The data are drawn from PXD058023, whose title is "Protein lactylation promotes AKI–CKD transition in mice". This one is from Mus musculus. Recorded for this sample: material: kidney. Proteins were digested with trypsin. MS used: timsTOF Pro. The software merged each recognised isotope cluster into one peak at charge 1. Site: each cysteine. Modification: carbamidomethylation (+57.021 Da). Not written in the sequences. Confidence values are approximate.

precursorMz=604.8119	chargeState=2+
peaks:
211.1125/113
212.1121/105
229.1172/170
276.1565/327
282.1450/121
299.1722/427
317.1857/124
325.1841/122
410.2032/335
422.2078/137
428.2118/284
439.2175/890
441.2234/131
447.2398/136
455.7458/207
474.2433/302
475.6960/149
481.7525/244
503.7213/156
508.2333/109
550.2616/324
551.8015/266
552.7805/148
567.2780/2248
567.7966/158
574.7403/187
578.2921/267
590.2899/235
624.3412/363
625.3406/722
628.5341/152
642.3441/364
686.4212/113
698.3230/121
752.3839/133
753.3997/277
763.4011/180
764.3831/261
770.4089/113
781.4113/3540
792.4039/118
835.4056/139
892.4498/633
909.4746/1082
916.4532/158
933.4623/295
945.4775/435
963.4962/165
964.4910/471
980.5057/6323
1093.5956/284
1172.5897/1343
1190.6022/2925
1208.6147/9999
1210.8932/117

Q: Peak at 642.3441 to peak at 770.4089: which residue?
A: The distance between the peaks is 128.0648, which fits the residue mass of glutamine (Q), 128.0586.

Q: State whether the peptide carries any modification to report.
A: Yes, as follows: hydroxyisobutyrylation on K5.

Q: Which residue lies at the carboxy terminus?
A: K, lysine.

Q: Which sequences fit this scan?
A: EVAQK(hib)QYEK - probable

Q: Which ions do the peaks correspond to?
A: 229.1172 = b2 | 276.1565 = y2 | 282.1450 = b3-H2O | 299.1722 = int(VAQ) | 410.2032 = b4-H2O | 428.2118 = b4 | 439.2175 = y3 | 481.7525 = y7-H2O 2+ | 550.2616 = y4-NH3 | 567.2780 = y4 | 624.3412 = b5-H2O | 642.3441 = b5 | 752.3839 = b6-H2O | 763.4011 = y5-H2O | 764.3831 = y5-NH3 | 770.4089 = b6 | 781.4113 = y5 | 892.4498 = y6-NH3 | 909.4746 = y6 | 916.4532 = b7-NH3 | 933.4623 = b7 | 963.4962 = y7-NH3 | 980.5057 = y7 | 1208.6147 = precursor